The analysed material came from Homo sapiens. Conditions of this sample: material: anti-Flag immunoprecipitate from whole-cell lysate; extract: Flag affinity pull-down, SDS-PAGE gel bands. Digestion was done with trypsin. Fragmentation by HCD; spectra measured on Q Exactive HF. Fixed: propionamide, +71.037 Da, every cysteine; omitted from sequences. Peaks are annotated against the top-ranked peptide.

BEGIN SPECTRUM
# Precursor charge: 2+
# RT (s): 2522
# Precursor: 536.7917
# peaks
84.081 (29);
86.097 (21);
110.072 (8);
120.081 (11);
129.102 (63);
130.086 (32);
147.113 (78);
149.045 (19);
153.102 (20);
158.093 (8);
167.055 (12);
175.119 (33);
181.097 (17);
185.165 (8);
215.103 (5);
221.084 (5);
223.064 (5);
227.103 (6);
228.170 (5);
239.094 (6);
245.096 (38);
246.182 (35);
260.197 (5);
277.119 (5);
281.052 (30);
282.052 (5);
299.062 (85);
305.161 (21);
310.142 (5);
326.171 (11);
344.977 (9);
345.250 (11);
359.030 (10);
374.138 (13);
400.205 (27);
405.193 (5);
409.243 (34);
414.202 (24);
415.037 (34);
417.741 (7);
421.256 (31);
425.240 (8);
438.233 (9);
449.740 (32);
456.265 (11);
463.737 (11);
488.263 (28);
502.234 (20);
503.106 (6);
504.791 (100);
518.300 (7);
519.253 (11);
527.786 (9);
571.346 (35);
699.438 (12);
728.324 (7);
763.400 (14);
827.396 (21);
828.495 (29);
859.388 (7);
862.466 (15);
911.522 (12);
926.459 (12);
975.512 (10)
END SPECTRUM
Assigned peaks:
147.113: y1
246.182: y2
345.250: y3
571.346: y5
699.438: y6
975.512: y8
488.263: y8^2
245.096: b2
374.138: b3
502.234: b4
728.324: b6
827.396: b7
414.202: b7^2
926.459: b8
463.737: b8^2
129.102: y1-H2O
130.086: y1-NH3
228.170: y2-H2O
911.522: y8-CH4SO
456.265: y8-CH4SO^2
181.097: b2-CH4SO
310.142: b3-CH4SO
438.233: b4-CH4SO
763.400: b7-CH4SO
405.193: b7-H2O^2
862.466: b8-CH4SO
504.791: prec-CH4SO^2
527.786: prec-H2O^2
326.171: int(PEV)
425.240: int(PEVV)
84.081: imm(K-NH3)
Ranked matches: {"PM[+15.9949]EKPEVVK": 0.99}
Formula: C47H81N11O15S | Precursor error: +5.0 ppm | Share of listed intensity explained: 55% | Bonds covered: 7 of 8 | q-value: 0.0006 | Neutral mass: 1071.569 Da | Order not shown by the fragments: P5-E6